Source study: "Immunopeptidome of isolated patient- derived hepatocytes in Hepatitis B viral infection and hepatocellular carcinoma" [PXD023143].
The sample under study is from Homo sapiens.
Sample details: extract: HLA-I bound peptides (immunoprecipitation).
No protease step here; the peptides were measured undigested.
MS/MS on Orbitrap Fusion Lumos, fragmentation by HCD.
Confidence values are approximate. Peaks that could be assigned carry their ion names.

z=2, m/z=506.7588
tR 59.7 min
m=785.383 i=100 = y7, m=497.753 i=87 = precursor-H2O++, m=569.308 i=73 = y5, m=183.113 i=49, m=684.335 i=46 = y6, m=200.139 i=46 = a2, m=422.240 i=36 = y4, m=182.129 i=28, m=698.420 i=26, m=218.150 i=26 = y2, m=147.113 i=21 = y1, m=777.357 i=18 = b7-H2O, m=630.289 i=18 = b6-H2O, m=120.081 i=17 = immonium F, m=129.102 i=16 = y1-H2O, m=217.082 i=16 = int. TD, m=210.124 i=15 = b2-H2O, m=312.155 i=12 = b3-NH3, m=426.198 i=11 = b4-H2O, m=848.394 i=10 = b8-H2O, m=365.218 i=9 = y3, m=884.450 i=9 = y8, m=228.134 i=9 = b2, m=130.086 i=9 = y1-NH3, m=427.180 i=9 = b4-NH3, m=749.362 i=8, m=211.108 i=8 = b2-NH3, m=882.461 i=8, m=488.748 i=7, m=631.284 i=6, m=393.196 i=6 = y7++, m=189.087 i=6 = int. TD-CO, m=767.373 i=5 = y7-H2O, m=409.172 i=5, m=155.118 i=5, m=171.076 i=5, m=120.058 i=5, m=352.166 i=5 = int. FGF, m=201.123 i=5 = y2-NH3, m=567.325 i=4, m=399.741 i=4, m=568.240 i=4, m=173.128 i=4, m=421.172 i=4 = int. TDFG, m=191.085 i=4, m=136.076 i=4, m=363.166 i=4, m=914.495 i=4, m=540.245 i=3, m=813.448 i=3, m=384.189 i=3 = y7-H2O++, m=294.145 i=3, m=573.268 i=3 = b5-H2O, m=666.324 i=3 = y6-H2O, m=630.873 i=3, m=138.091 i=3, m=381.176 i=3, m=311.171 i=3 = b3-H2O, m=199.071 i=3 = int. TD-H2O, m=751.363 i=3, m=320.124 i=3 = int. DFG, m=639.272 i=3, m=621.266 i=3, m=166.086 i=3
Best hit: QVTDFGFAK
Conf.: confident
Modified residues: none | Formula: C47H69N11O14 | Calculated monoisotopic mass: 1011.5025 Da | Cleavages seen: 8 of 8 | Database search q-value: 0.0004 | Observed mass: 1011.503 Da | Residues whose order the peaks leave open: none